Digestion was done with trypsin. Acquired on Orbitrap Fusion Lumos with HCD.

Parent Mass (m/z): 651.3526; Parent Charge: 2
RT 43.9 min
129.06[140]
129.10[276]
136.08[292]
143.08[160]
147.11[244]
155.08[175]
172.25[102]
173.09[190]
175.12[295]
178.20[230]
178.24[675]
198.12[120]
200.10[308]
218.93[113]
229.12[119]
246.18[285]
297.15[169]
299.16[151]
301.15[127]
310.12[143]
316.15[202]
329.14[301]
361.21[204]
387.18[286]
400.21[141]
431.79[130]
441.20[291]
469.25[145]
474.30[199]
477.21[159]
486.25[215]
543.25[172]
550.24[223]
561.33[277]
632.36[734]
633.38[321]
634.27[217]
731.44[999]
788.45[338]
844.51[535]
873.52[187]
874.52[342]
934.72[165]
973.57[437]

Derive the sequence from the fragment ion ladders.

From precursor m/z 651.3526 and charge 2+, the neutral mass comes to 1300.691 Da.

y series, reading in from the C-terminus, initial value water plus a proton (19.018):
y1 147.11: +128.09 = K
y2 246.18: +99.07 = V
y3 361.21: +115.03 = D
y5 561.33: +200.12 = a gap that could be L/I + S, or T + V
y6 632.36: +71.03 = A
y7 731.44: +99.08 = V
y8 844.51: +113.07 = L/I
y9 973.57: +129.06 = E
The gap from the last y ion to the whole peptide (MH+) is 328.13, which corresponds to an unassigned stretch

From the N-terminus, the b series, with one proton (1.007) as its origin:
b 129.06: +128.05 = a gap that could be Q, or A + G
b 200.10: +71.04 = A
b 329.14: +129.04 = E

From these steps alone: [128.05]AEELVA[200.12]DVK. Leu and Ile weigh the same, so both are written L.

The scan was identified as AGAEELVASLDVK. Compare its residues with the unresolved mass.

128.05 = AG (calculated 128.059)
200.12 = SL (calculated 200.116)
Its calculated mass is 1300.687 Da, and the precursor gives 1300.691.

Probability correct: 99%
Fragment ions: y1 at 147.11 | y2 at 246.18 | y3 at 361.21 | y5 at 561.33 | y6 at 632.36 | y7 at 731.44 | y8 at 844.51 | y9 at 973.57 | b2 at 129.06 | b3 at 200.10 | b4 at 329.14 | y1-H2O at 129.10